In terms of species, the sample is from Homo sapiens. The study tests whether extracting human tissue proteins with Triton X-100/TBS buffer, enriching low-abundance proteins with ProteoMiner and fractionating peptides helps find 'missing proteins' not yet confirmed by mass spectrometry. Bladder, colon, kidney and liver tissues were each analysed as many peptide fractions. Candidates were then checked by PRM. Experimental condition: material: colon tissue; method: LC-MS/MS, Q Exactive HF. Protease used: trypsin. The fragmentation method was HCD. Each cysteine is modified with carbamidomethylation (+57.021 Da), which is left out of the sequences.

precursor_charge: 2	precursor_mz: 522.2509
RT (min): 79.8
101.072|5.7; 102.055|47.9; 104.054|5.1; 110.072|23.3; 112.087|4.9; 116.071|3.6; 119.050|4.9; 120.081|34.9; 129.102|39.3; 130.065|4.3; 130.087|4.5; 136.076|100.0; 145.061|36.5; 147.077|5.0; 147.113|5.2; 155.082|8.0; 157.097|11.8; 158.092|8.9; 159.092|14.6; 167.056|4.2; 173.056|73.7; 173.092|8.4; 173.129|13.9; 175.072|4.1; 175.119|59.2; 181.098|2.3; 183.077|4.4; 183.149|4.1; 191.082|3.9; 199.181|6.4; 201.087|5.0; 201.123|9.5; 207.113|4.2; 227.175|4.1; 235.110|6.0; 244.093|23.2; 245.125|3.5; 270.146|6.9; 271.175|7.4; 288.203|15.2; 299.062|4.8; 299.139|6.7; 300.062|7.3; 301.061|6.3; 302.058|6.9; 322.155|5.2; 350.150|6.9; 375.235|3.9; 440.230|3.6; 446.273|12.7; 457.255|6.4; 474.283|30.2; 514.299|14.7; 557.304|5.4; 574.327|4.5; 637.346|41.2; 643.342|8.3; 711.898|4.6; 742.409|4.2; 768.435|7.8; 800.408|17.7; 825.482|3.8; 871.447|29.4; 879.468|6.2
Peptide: (carb)-EAYYWLR
Probability correct: 99%
Modified residues: carbamylation on the N-terminus
Monoisotopic mass: 1042.4872 Da
Backbone bonds with an ion: 6 of 6
From protein: Dolichyl-diphosphooligosaccharide--protein glycosyltransferase subunit STT3A (STT3A, P46977)
Position in protein: 507-513
Species: Homo sapiens
Order not fixed by the main ion series: none
Fragment ions: immonium Y = 136.08, b1 = 173.06, y1 = 175.12, immonium E = 102.06, y4 = 637.35, a1 = 145.06, y3 = 474.28, y6 = 871.45, b2 = 244.09, y5 = 800.41, y2 = 288.20, immonium W = 159.09, y1-NH3 = 158.09, y2-NH3 = 271.18, internal YW = 350.15, y3-NH3 = 457.26, internal AY = 235.11, internal YW-CO = 322.16, immonium R-NH3 = 112.09, internal AY-CO = 207.11